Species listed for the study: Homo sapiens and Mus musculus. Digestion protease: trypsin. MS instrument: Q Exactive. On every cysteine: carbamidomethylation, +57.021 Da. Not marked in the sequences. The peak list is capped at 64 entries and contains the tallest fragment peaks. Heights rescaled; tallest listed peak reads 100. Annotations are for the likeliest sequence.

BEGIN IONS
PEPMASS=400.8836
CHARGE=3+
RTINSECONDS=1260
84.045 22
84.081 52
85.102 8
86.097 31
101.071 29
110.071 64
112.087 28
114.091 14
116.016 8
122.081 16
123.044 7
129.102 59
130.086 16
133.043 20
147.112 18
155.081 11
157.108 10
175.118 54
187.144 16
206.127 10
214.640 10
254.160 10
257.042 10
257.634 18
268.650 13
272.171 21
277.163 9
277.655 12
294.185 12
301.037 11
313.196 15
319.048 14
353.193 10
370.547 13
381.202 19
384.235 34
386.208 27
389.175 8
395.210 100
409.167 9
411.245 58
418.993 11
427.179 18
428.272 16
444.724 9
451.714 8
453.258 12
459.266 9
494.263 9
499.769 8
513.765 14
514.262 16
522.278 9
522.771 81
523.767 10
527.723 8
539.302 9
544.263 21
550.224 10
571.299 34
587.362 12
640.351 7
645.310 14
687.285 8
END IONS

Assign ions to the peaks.
y1 = 175.118; y3 = 428.272; y3(2+) = 214.640; y7(2+) = 444.724; y8(2+) = 494.263; y9(2+) = 522.771; b3 = 313.196; b4 = 384.235; b5 = 544.263; b6 = 645.310; b9(2+) = 513.765; y1-H2O = 157.108; y3-NH3 = 411.245; y3-NH3(2+) = 206.127; y4-NH3 = 539.302; y5-NH3 = 640.351; y9-NH3(2+) = 514.262; p-NH3(3+) = 395.210; Imm-Q-NH3 = 84.045; Imm-Q = 101.071; Imm-R-NH3 = 112.087; Imm-C(cam) = 133.043

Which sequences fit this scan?
RGVACTQPRR
Confidence in the match: secure, 99%

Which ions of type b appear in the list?
b3, b4, b5, b6 and b9.

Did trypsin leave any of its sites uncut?
2, located after R1 and R9.

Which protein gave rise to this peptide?
ATP-dependent RNA helicase DHX15 (DHX15, O43143, Homo sapiens), residues 186 to 195 (shared; other genes: 1).